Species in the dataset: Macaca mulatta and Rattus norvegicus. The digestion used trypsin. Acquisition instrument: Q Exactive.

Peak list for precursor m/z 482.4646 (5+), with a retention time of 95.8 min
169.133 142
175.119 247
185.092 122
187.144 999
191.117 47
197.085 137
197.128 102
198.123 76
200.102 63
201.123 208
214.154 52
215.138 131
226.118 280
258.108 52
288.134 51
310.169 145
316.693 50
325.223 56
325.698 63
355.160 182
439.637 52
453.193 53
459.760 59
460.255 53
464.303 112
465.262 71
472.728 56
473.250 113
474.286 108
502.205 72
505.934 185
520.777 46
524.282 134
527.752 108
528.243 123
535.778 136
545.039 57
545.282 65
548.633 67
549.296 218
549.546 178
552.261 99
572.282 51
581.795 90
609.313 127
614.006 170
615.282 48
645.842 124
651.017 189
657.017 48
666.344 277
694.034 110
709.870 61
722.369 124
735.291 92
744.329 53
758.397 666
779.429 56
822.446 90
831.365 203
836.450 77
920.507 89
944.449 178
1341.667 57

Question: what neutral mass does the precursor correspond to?
It is 2407.287 Da, since (m/z − 1.00728) × 5 gives that value.

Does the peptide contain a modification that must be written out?
No, none to report.

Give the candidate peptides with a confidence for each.
  TLPQEPVKPQKDEVLRYPDR (confidence 99%)

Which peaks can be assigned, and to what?
175.119: y(1)
187.144: a(2)
197.128: b(2)-H2O
198.123: internal PQ-CO
215.138: b(2)
226.118: internal PQ
258.108: internal QE
325.223: internal PVK
355.160: internal PQE
439.637: y(18) 5+
459.760: y(7) 2+
505.934: y(12) 3+
524.282: y(8) 2+
548.633: y(13) 3+
552.261: b(5)-NH3
581.795: y(9) 2+
614.006: y(15) 3+
645.842: y(10) 2+
657.017: y(16) 3+
666.344: b(6)
709.870: y(11) 2+
758.397: y(12) 2+
822.446: y(13) 2+
920.507: y(15) 2+